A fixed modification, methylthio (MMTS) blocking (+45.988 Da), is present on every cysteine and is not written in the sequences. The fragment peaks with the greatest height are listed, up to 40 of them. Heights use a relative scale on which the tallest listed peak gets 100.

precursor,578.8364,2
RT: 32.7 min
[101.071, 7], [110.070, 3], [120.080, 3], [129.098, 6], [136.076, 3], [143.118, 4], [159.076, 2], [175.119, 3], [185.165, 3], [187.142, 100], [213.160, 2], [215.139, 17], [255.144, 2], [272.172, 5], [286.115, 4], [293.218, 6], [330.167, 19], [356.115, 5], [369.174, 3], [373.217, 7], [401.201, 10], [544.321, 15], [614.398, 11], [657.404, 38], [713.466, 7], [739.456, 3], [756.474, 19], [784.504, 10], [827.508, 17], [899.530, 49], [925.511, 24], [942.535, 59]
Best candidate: TIDAVIK(carb)TPR (0.90)
Molecular formula: C50H89N15O16
Calculated mass: 1155.6612 Da
Mass error: -2.5 ppm
Cleavages seen: 8 of 9
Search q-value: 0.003
Protein: Vitellogenin (EOD39_12989, A0A662YPP2)
Assigned peaks:
175.12 → y1
185.17 → internal VI-28
187.14 → a2
213.16 → internal VI
215.14 → b2
255.14 → y2-17
272.17 → y2
330.17 → b3
373.22 → y3
401.20 → b4
544.32 → y4
657.40 → y5
756.47 → y6
827.51 → y7
925.51 → y8-17
942.54 → y8

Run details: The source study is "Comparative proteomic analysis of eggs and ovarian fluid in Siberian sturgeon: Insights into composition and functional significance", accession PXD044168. This one is from Acipenser baerii. The protease used was trypsin. Instrument = Orbitrap Exploris 480.